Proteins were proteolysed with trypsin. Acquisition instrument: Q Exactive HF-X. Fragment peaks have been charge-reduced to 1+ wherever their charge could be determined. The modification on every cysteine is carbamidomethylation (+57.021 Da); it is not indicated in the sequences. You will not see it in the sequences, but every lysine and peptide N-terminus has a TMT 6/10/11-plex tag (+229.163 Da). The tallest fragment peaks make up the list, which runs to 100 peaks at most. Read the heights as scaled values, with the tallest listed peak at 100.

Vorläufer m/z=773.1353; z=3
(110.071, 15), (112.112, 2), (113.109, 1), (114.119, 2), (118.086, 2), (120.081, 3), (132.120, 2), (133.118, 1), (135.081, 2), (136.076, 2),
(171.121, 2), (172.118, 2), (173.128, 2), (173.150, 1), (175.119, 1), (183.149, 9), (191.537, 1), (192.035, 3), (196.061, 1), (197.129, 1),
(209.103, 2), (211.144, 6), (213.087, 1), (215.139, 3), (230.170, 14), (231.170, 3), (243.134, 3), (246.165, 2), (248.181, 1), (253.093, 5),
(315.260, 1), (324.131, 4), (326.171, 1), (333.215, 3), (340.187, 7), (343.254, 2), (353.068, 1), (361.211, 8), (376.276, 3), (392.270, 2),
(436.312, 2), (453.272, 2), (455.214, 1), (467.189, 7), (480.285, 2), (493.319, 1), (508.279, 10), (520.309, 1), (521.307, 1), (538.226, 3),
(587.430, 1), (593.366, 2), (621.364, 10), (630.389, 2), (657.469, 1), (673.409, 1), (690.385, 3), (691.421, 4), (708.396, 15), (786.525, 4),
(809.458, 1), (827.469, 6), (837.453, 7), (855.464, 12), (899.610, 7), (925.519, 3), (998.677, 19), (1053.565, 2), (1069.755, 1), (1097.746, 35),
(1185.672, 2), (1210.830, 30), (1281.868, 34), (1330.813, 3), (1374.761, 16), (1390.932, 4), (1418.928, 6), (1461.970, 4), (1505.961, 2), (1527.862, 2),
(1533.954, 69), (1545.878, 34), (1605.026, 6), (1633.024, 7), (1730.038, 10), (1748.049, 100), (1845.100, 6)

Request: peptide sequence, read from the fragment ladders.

Precursor (3+) at m/z 773.1353: neutral mass 2316.384 Da.

b series | from N-terminus | start H+ (1.007):
b1 587.430: +586.423 = K(+229.16) with the terminal +229.16
b3 786.525: +199.095 = tentatively A + Q, order unknown
b4 899.610: +113.085 = L/I
b5 998.677: +99.067 = V
b6 1097.746: +99.069 = V
b7 1210.830: +113.084 = L/I
b8 1281.868: +71.038 = A
b9 1418.928: +137.060 = H
b10 1533.954: +115.026 = D
b11 1633.024: +99.070 = V
b12 1748.049: +115.025 = D
b13 1845.100: +97.051 = P
The last b ion falls 454.28 short of MH+ minus water, which corresponds to a gap, not read here

From these steps alone: K[gap 199.095]LVVLAHDVDP[gap 454.28]. L is written for L/I.

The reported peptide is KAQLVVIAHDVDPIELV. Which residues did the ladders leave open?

AQ weighs 199.096, for the gap of 199.095.
IELV weighs 454.279, for the gap of 454.28.
Calculated mass 2316.382 Da; observed 2316.384 Da.

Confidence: almost certain, 99%
Peak labels: y1 = 118.09, y2 = 231.17, b1 = 587.43, b3 = 786.53, b4 = 899.61, b5 = 998.68, b6 = 1097.75, b7 = 1210.83, b8 = 1281.87, b9 = 1418.93, b10 = 1533.95, b11 = 1633.02, b12 = 1748.05, b13 = 1845.10, b12-H2O = 1730.04, a6 = 1069.76, a9 = 1390.93, a10 = 1505.96, a11 = 1605.03, int. PI-CO = 183.15, int. AH = 209.10, int. PI = 211.14, int. DP = 213.09, int. IE-CO = 215.14, int. IE = 243.13, int. HD = 253.09, int. AHD = 324.13, int. DPI = 326.17, int. PIE = 340.19, int. PIEL = 453.27, int. DPIE = 455.21, int. HDVD = 467.19, H immonium = 110.07, intact tag = 230.17